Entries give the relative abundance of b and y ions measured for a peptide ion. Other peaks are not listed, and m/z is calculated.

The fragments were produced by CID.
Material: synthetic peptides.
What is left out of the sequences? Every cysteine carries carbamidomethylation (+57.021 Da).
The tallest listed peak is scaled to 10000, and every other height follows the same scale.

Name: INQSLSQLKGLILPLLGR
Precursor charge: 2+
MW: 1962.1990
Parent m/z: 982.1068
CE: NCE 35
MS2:
345.224|300 "y3"
458.309|200 "y4"
540.369|100 "y10^2+"
555.361|4900 "y5"
556.309|600 "b5"
591.846|100 "b11^2+"
596.911|100 "y11^2+"
643.341|200 "b6"
648.388|300 "b12^2+"
668.445|3999 "y6"
704.930|600 "b13^2+"
753.456|600 "b14^2+"
760.998|400 "y14^2+"
771.400|600 "b7"
781.529|2600 "y7"
804.514|1200 "y15^2+"
866.540|1100 "b16^2+"
868.543|1200 "y16^2+"
884.484|1500 "b8"
894.614|1500 "y8"
925.565|1200 "y17^2+"
951.635|10000 "y9"
1012.579|500 "b9"
1069.600|900 "b10"
1079.730|5000 "y10"
1182.684|2000 "b11"
1192.814|2200 "y11"
1295.768|2400 "b12"
1320.873|1500 "y12"
1407.905|2800 "y13"
1408.852|2600 "b13"
1505.905|100 "b14"
1520.989|400 "y14"
1608.021|400 "y15"
1618.989|400 "b15"
1732.073|500 "b16"
1789.095|300 "b17"

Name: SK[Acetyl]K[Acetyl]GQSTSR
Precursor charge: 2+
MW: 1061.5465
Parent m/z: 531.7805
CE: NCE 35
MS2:
175.119|400 "y1"
258.145|3000 "b2"
262.151|800 "y2"
289.648|300 "y5^2+"
363.199|1000 "y3"
401.209|400 "b7^2+"
403.212|800 "y7^2+"
428.250|5000 "b3"
450.231|3101 "y4"
485.272|600 "b4"
488.265|1801 "y8^2+"
578.289|900 "y5"
613.330|1400 "b5"
635.311|7700 "y6"
700.362|700 "b6"
801.410|400 "b7"
805.416|10000 "y7"
888.442|200 "b8"

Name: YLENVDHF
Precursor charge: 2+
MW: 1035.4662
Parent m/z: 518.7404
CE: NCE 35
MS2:
166.086|300 "y1"
277.155|3501 "b2"
303.145|500 "y2"
380.667|100 "y6^2+"
406.197|1000 "b3"
418.172|1801 "y3"
436.201|1100 "b7^2+"
437.209|1200 "y7^2+"
619.309|600 "b5"
631.283|2200 "y5"
734.336|200 "b6"
760.326|10000 "y6"
871.394|300 "b7"
873.410|600 "y7"

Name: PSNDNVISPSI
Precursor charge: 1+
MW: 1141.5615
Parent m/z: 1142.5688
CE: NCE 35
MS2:
403.219|500 "y4"
414.162|5200 "b4"
516.303|200 "y5"
528.205|1899 "b5"
615.371|500 "y6"
627.273|8398 "b6"
729.414|900 "y7"
740.357|8198 "b7"
827.389|10000 "b8"
924.442|1000 "b9"
958.484|400 "y9"
1011.474|1899 "b10"
1045.516|200 "y10"

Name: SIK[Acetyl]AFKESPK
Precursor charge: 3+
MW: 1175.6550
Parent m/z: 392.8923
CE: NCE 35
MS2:
201.123|500 "b2"
368.205|100 "y6^2+"
371.229|100 "b3"
403.724|300 "y7^2+"
460.240|100 "y4"
488.777|10000 "y8^2+"
545.319|300 "y9^2+"

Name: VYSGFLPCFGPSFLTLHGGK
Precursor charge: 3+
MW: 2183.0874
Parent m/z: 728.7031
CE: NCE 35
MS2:
263.139|400 "b2"
350.171|200 "b3"
398.215|100 "y4"
528.795|200 "y10^2+"
554.261|300 "b5"
557.306|200 "y11^2+"
630.840|200 "y12^2+"
667.345|1400 "b6"
710.856|1400 "y13^2+"
759.382|5498 "y14^2+"
815.924|2300 "y15^2+"
889.458|900 "y16^2+"
917.969|1700 "y17^2+"
961.485|10000 "y18^2+"
962.477|2600 "b17^2+"
990.987|500 "b18^2+"
1019.498|200 "b19^2+"
1043.017|200 "y19^2+"

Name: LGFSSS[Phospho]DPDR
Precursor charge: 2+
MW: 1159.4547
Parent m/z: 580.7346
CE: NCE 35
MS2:
171.113|300 "b2"
175.119|800 "y1"
290.146|100 "y2"
318.181|1400 "b3"
335.116|500 "y5^2+"
378.632|200 "y6^2+"
387.199|10000 "y3"
405.213|3301 "b4"
422.148|700 "y7^2+"
492.245|700 "b5"
495.682|10000 "y8^2+"
502.226|2400 "y4"
524.193|4199 "y9^2+"
659.244|500 "b6"
669.224|1899 "y5"
756.256|3601 "y6"
774.271|3000 "b7"
843.288|5200 "y7"
871.323|300 "b8"
986.350|800 "b9"
990.356|900 "y8"
1047.378|1100 "y9"

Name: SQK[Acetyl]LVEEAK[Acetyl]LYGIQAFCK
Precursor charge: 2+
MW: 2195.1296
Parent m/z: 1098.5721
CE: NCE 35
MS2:
386.203|500 "b3"
454.212|1400 "y3"
499.287|500 "b4"
525.249|1600 "y4"
598.356|1000 "b5"
635.337|700 "y10^2+"
653.308|2700 "y5"
687.369|100 "b11^2+"
715.880|200 "b12^2+"
727.398|600 "b6"
766.392|1100 "y6"
772.422|100 "b13^2+"
799.898|200 "y13^2+"
823.413|10000 "y7"
836.451|200 "b14^2+"
849.432|200 "y14^2+"
856.441|700 "b7"
871.970|100 "b15^2+"
905.974|100 "y15^2+"
927.478|1300 "b8"
945.504|300 "b16^2+"
986.476|8501 "y8"
991.027|600 "y16^2+"
1025.519|300 "b17^2+"
1210.668|4500 "b10"
1269.666|2500 "y10"
1340.703|1600 "y11"
1373.731|5400 "b11"
1430.753|1100 "b12"
1469.746|1300 "y12"
1543.837|2900 "b13"
1598.788|1899 "y13"
1671.895|800 "b14"
1697.857|700 "y14"
1742.932|1000 "b15"
1810.941|400 "y15"
1890.001|700 "b16"

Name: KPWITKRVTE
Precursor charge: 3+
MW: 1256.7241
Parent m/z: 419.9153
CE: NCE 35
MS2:
148.060|200 "y1"
249.108|100 "y2"
367.214|200 "y6^2+"
377.734|700 "b6^2+"
412.234|100 "b3"
504.278|200 "y4"
505.319|200 "b8^2+"
516.795|1300 "y8^2+"
525.318|100 "b4"
555.843|200 "b9^2+"
565.322|10000 "y9^2+"
632.373|200 "y5"
733.420|200 "y6"
846.504|300 "y7"